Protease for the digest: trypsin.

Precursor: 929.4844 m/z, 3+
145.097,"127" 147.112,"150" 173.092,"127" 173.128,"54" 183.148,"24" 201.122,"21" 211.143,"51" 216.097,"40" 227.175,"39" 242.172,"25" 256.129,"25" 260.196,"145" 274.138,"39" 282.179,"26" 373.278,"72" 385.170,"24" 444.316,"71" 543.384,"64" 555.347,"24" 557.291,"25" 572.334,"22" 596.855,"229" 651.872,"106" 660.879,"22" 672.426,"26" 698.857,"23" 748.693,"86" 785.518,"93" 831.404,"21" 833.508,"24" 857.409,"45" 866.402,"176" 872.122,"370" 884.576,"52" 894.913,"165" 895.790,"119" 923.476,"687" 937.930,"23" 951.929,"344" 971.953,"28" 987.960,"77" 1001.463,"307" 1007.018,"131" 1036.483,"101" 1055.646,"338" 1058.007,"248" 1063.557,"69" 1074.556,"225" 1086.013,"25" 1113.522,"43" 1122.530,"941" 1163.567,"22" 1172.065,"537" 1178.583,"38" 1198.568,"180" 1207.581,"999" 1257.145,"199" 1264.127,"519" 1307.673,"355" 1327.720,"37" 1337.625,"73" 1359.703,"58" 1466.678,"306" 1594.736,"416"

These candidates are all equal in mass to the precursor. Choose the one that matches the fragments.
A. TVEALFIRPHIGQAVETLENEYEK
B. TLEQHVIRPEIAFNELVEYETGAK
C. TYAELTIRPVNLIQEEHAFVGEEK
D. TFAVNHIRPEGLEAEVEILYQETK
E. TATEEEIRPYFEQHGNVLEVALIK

Choice E, TATEEEIRPYFEQHGNVLEVALIK. Matched b and y ion counts: 4 for A, 1 for B, 1 for C, 1 for D and 27 for E.

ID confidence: 0.99
Peak identities: 145.097 a2 | 147.112 y1 | 173.092 b2 | 227.175 int. LI | 256.129 b3-H2O | 260.196 y2 | 274.138 b3 | 373.278 y3 | 385.170 b4-H2O | 444.316 y4 | 543.384 y5 | 596.855 y11++ | 651.872 y12-H2O++ | 660.879 y12++ | 672.426 y6 | 785.518 y7 | 866.402 b14++ | 872.122 y22+++ | 884.576 y8 | 894.913 b15++ | 923.476 precursor-H2O+++ | 951.929 b16++ | 1001.463 b17++ | 1055.646 y10 | 1058.007 b18++ | 1113.522 b19-H2O++ | 1122.530 b19++ | 1172.065 b20++ | 1198.568 b21-H2O++ | 1207.581 b21++ | 1257.145 y21++ | 1264.127 b22++ | 1307.673 y22++ | 1337.625 b11 | 1466.678 b12 | 1594.736 b13